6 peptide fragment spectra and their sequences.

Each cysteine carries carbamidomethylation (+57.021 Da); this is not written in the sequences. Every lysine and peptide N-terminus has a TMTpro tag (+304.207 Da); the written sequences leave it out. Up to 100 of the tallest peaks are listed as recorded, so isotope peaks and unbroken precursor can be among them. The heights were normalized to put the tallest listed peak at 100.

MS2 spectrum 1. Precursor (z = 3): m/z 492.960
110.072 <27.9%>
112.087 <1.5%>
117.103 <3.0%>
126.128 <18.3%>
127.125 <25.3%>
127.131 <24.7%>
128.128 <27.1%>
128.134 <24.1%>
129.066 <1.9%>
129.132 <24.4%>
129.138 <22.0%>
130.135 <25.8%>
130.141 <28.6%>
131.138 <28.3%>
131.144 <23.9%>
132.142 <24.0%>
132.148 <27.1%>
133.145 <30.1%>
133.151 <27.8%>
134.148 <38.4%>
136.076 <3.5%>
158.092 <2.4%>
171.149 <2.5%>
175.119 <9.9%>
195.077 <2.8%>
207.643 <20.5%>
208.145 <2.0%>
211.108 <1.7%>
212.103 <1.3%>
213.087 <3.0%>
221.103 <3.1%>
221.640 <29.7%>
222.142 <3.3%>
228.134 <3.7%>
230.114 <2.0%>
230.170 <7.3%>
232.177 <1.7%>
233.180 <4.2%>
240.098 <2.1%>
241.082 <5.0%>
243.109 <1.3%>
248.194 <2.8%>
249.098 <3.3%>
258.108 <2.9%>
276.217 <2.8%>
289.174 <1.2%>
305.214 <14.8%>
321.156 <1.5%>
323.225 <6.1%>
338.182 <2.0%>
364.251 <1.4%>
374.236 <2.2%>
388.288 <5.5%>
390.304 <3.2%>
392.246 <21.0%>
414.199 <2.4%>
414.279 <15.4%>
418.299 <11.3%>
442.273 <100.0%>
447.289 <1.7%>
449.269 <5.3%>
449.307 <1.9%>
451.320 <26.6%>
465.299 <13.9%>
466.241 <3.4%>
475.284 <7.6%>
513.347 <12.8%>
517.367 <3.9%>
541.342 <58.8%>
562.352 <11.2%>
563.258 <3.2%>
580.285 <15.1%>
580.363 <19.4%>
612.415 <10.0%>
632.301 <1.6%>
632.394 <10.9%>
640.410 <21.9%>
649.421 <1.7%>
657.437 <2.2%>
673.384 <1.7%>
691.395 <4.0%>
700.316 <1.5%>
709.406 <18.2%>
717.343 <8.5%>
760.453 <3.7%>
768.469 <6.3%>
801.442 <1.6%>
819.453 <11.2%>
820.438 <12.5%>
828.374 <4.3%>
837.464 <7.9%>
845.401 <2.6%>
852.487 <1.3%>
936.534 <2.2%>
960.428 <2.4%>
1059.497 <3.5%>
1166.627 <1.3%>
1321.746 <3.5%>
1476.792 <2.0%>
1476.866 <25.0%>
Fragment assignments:
451.320	y1 +K
580.363	y2 +E
709.406	y3 +E
837.464	y4 +Q
936.534	y5 +V
442.273	b1 +H
221.640	b1^2
541.342	b2 +V
640.410	b3 +V
768.469	b4 +Q
562.352	y2-H2O
691.395	y3-H2O
819.453	y4-H2O
820.438	y4-NH3
414.279	a1
513.347	a2
612.415	a3
1476.866	p
228.134	int(VQ)
230.114	int(QE-CO)
240.098	int(QE-H2O)
258.108	int(QE)
110.072	imm(H)
305.214	cleaved tag
126.128	reporter
127.125	reporter
127.131	reporter
128.128	reporter
128.134	reporter
129.132	reporter
129.138	reporter
130.135	reporter
130.141	reporter
131.138	reporter
131.144	reporter
132.142	reporter
132.148	reporter
133.145	reporter
133.151	reporter
134.148	reporter
222.142	b1^2 13C
Candidate: HVVQEEK (confidence 0.99)
Elemental formula: C53[13C]14H111N13[15N]4O19

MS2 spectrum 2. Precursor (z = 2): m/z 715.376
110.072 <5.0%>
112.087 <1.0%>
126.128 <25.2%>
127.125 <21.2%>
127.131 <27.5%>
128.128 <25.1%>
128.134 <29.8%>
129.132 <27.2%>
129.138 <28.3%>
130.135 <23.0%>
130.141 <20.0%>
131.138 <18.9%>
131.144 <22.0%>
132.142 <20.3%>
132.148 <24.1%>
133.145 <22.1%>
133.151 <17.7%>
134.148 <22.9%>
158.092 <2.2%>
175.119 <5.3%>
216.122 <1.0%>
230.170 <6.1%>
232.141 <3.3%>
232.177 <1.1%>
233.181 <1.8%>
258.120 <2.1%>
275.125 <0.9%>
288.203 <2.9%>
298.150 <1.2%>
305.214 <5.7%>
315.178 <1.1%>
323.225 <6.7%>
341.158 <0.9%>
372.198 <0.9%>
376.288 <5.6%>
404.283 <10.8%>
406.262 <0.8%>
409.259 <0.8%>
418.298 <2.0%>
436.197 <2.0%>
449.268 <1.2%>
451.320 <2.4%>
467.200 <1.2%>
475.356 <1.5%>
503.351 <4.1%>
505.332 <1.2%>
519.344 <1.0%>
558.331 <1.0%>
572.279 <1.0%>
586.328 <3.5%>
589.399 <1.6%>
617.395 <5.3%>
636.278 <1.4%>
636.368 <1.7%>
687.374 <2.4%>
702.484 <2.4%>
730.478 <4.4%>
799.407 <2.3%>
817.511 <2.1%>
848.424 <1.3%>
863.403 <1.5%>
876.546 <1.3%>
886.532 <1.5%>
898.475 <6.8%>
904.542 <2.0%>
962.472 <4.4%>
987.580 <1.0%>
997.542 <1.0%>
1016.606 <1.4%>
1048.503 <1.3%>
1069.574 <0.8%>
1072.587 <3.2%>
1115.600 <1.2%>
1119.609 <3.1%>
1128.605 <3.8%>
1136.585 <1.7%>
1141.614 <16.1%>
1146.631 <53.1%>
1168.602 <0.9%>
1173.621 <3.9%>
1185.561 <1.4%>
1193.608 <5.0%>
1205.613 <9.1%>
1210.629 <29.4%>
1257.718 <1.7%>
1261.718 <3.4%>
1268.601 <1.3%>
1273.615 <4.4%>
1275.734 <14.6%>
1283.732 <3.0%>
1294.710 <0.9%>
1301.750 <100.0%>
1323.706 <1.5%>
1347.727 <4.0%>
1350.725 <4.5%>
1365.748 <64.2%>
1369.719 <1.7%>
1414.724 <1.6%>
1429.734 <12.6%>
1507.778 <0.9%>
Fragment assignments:
175.119	y1 +R
232.141	y2 +G
404.283	b1 +V
503.351	b2 +V
617.395	b3 +N
730.478	b4 +I
817.511	b5 +S
904.542	b6 +S
158.092	y1-NH3
315.178	y3-CH4SO
636.278	y6-CH4SO
863.403	y8-CH4SO
962.472	y9-CH4SO
886.532	b6-H2O
987.580	b7-CH4SO
376.288	a1
475.356	a2
589.399	a3
702.484	a4
876.546	a6
1429.734	p
112.087	imm(R-NH3)
305.214	cleaved tag
126.128	reporter
127.125	reporter
127.131	reporter
128.128	reporter
128.134	reporter
129.132	reporter
129.138	reporter
130.135	reporter
130.141	reporter
131.138	reporter
131.144	reporter
132.142	reporter
132.148	reporter
133.145	reporter
133.151	reporter
134.148	reporter
Candidate: VVNISSM(ox)M(ox)GR (confidence 0.90)
Elemental formula: C52[13C]7H105N15[15N]2O19S2

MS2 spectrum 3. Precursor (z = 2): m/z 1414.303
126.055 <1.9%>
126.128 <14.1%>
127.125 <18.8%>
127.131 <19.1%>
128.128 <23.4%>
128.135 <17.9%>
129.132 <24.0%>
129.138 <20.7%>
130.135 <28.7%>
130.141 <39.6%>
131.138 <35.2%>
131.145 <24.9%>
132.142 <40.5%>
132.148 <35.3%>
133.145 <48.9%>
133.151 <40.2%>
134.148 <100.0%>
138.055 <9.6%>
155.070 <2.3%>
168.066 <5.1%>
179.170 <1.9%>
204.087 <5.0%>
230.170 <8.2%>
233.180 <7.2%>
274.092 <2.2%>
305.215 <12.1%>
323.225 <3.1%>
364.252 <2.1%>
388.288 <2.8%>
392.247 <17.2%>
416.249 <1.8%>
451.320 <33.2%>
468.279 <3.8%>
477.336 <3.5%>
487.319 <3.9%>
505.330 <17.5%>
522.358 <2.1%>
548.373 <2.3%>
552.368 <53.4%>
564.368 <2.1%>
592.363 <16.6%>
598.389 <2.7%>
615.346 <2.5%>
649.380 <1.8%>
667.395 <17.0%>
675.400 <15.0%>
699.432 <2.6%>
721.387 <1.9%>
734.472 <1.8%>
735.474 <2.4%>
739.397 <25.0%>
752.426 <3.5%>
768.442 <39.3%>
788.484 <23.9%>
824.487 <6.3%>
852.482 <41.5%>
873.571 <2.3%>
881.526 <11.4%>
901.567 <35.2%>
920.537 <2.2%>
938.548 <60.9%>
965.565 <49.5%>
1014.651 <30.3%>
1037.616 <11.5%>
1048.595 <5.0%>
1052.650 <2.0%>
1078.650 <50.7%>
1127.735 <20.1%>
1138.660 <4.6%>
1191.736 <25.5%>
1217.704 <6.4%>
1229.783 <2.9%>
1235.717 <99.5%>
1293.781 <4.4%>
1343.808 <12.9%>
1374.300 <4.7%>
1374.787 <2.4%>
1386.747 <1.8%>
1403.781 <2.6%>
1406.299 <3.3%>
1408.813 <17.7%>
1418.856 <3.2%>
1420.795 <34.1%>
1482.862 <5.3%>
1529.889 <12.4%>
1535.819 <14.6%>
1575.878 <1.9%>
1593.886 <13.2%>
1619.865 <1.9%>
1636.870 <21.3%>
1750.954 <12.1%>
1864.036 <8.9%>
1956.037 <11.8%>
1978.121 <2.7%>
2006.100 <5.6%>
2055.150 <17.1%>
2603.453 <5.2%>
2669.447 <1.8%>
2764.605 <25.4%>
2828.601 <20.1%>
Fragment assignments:
451.320	y1 +K
552.368	y2 +T
667.395	y3 +D
768.442	y4 +T
881.526	y5 +I
938.548	y6 +G
1037.616	y7 +V
1138.660	y8 +T
1235.717	y9 +P
1420.795	y11 +GQ
1535.819	y12 +D
1636.870	y13 +T
392.247	b1 +S
505.330	b2 +I
592.363	b3 +S
739.397	b4 +M(ox)
852.482	b5 +I
965.565	b6 +I
1078.650	b7 +L
1191.736	b8 +L
649.380	y3-H2O
920.537	y6-H2O
1217.704	y9-H2O
1403.781	y11-NH3
487.319	b2-H2O
675.400	b4-CH4SO
721.387	b4-H2O
788.484	b5-CH4SO
901.567	b6-CH4SO
1014.651	b7-CH4SO
1127.735	b8-CH4SO
1343.808	b10-CH4SO
364.252	a1
477.336	a2
564.368	a3
824.487	a5
468.279	int(PTVGI)
305.215	cleaved tag
126.128	reporter
127.125	reporter
127.131	reporter
128.128	reporter
128.135	reporter
129.132	reporter
129.138	reporter
130.135	reporter
130.141	reporter
131.138	reporter
131.145	reporter
132.142	reporter
132.148	reporter
133.145	reporter
133.151	reporter
134.148	reporter
Candidate: SISM(ox)IILLTDGQPTVGITDTK (confidence 0.99)
Elemental formula: C112[13C]14H217N25[15N]4O40S

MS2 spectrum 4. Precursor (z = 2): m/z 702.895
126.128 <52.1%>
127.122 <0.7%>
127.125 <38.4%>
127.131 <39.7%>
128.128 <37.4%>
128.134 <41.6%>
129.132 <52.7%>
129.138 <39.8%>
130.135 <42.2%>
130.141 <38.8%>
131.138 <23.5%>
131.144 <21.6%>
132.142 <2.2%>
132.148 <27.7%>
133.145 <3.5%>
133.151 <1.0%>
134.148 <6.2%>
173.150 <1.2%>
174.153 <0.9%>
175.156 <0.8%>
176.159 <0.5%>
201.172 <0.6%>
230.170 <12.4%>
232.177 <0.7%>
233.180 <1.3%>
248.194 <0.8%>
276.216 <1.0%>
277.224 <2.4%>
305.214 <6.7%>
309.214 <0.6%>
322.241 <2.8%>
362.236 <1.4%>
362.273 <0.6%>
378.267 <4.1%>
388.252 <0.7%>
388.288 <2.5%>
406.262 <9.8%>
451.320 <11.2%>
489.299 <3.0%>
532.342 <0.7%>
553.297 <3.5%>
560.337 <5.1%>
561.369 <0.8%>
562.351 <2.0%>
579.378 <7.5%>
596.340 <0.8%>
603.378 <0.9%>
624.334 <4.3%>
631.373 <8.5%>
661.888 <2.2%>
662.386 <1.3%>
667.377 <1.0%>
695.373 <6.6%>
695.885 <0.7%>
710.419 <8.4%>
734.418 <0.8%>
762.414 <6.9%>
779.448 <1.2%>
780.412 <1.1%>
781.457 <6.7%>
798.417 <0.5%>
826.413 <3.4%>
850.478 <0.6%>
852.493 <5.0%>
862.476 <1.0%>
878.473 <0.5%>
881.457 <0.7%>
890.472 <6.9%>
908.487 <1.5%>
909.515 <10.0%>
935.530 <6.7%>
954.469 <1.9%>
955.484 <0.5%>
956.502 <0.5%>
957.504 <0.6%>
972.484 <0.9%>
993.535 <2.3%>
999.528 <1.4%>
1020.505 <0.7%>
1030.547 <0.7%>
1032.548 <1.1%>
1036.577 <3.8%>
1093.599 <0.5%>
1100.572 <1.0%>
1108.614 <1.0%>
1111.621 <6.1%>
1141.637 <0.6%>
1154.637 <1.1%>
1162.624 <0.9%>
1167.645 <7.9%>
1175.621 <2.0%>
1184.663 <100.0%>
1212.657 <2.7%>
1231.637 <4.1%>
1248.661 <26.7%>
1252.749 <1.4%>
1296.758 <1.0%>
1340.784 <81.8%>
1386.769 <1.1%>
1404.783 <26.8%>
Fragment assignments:
451.320	y1 +K
579.378	y2 +Q
710.419	y3 +M
781.457	y4 +A
852.493	y5 +A
999.528	y6 +M(ox)
406.262	b1 +T
553.297	b2 +M(ox)
624.334	b3 +A
695.373	b4 +A
826.413	b5 +M
954.469	b6 +Q
561.369	y2-H2O
562.351	y2-NH3
935.530	y6-CH4SO
489.299	b2-CH4SO
560.337	b3-CH4SO
631.373	b4-CH4SO
762.414	b5-CH4SO
890.472	b6-CH4SO
378.267	a1
596.340	a3
667.377	a4
798.417	a5
1404.783	p
305.214	cleaved tag
126.128	reporter
127.122	reporter
127.125	reporter
127.131	reporter
128.128	reporter
128.134	reporter
129.132	reporter
129.138	reporter
130.135	reporter
130.141	reporter
131.138	reporter
131.144	reporter
132.142	reporter
132.148	reporter
133.145	reporter
133.151	reporter
134.148	reporter
955.484	b6 13C
956.502	b6 13C2
957.504	b6 13C3
Candidate: TM(ox)AAMQK (confidence 0.99)
Elemental formula: C47[13C]14H107N11[15N]4O17S2

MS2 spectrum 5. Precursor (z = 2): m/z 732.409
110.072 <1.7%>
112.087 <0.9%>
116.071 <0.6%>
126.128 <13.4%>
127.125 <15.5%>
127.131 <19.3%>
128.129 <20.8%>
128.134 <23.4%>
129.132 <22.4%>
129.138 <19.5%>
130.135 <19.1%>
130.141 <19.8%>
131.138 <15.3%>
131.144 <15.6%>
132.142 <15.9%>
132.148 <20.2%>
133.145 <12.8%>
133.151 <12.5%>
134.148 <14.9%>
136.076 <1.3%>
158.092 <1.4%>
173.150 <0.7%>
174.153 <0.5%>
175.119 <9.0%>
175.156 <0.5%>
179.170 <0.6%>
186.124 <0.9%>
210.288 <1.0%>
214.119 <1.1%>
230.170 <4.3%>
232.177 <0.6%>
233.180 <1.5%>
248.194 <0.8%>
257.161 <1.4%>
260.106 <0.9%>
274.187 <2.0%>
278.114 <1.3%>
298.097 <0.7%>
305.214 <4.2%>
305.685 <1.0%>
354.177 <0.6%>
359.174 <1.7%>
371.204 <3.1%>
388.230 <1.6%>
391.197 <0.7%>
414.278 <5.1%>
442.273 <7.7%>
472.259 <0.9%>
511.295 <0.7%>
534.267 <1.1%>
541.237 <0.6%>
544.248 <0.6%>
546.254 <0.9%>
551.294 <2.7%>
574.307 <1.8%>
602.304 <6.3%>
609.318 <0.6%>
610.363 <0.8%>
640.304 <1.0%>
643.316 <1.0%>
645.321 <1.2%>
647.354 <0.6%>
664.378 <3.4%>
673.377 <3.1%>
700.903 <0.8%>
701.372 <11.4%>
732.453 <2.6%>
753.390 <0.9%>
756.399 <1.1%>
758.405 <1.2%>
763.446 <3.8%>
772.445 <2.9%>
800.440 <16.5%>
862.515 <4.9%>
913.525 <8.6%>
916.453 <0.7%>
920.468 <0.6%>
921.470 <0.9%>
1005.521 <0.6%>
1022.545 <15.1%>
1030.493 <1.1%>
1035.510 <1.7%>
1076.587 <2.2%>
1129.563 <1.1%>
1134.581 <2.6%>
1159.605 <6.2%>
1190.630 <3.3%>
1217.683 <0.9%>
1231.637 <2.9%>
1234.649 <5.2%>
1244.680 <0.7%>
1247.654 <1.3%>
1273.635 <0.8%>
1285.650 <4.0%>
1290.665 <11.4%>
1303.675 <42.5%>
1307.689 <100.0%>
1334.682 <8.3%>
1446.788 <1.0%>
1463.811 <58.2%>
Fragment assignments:
175.119	y1 +R
274.187	y2 +V
388.230	y3 +N
551.294	y4 +Y
664.378	y5 +L
763.446	y6 +V
862.515	y7 +V
1022.545	y8 +C
442.273	b1 +H
602.304	b2 +C
701.372	b3 +V
800.440	b4 +V
913.525	b5 +L
1076.587	b6 +Y
1190.630	b7 +N
158.092	y1-NH3
257.161	y2-NH3
371.204	y3-NH3
534.267	y4-NH3
647.354	y5-NH3
1005.521	y8-NH3
414.278	a1
574.307	a2
673.377	a3
772.445	a4
1463.811	p
359.174	int(CVV)
391.197	int(LYN)
472.259	int(CVVL)
110.072	imm(H)
112.087	imm(R-NH3)
136.076	imm(Y)
305.214	cleaved tag
126.128	reporter
127.125	reporter
127.131	reporter
128.129	reporter
128.134	reporter
129.132	reporter
129.138	reporter
130.135	reporter
130.141	reporter
131.138	reporter
131.144	reporter
132.142	reporter
132.148	reporter
133.145	reporter
133.151	reporter
134.148	reporter
Candidate: HCVVLYNVR (confidence 0.99)
Elemental formula: C59[13C]7H107N17[15N]2O16S

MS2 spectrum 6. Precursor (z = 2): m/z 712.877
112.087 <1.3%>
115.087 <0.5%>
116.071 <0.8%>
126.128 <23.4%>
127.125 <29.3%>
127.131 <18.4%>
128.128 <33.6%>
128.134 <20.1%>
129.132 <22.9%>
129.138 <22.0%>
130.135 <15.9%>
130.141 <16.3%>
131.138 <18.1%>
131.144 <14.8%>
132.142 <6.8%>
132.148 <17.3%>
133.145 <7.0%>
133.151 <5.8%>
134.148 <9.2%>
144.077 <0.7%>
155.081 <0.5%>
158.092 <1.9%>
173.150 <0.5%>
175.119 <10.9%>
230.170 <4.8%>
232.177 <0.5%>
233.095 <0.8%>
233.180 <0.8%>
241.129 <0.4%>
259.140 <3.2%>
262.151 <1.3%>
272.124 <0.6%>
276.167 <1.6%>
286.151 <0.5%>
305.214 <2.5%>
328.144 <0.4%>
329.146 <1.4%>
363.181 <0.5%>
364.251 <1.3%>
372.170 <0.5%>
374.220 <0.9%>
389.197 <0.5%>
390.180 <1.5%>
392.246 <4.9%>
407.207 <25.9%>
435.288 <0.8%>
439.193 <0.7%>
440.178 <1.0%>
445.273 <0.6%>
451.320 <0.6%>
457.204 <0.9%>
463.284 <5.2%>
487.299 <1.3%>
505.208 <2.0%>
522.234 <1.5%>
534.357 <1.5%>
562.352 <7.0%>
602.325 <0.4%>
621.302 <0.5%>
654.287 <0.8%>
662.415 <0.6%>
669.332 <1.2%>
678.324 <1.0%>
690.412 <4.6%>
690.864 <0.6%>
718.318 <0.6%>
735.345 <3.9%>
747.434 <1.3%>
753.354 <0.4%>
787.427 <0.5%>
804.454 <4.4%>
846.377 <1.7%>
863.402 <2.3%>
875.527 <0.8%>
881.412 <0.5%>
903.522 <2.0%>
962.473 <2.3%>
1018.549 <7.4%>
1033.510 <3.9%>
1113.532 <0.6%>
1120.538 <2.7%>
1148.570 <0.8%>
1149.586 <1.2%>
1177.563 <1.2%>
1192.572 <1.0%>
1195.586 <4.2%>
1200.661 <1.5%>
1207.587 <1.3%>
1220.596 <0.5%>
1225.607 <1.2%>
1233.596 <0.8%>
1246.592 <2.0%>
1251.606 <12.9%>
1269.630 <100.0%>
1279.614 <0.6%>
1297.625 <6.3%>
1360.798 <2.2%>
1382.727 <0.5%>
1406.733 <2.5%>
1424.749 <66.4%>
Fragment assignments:
175.119	y1 +R
276.167	y2 +T
407.207	y3 +M
522.234	y4 +D
621.302	y5 +V
678.324	y6 +G
735.345	y7 +G
863.402	y8 +Q
962.473	y9 +V
1033.510	y10 +A
392.246	b1 +S
463.284	b2 +A
562.352	b3 +V
690.412	b4 +Q
747.434	b5 +G
804.454	b6 +G
903.522	b7 +V
1018.549	b8 +D
1149.586	b9 +M
158.092	y1-NH3
259.140	y2-NH3
389.197	y3-H2O
390.180	y3-NH3
505.208	y4-NH3
718.318	y7-NH3
846.377	y8-NH3
445.273	b2-H2O
787.427	b6-NH3
364.251	a1
435.288	a2
534.357	a3
662.415	a4
875.527	a7
1424.749	p
272.124	int(GVD)
329.146	int(GGVD)
112.087	imm(R-NH3)
305.214	cleaved tag
126.128	reporter
127.125	reporter
127.131	reporter
128.128	reporter
128.134	reporter
129.132	reporter
129.138	reporter
130.135	reporter
130.141	reporter
131.138	reporter
131.144	reporter
132.142	reporter
132.148	reporter
133.145	reporter
133.151	reporter
134.148	reporter
Candidate: SAVQGGVDMTR (confidence 0.99)
Elemental formula: C52[13C]7H102N16[15N]2O20S

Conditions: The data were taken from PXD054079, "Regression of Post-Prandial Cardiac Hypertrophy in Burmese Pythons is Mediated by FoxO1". organism=Python bivittatus. Digestion was done with trypsin. Acquisition instrument: Q Exactive HF-X. Peaks come from MaxQuant's processed lists, in which most multiply charged fragments are given as 1+.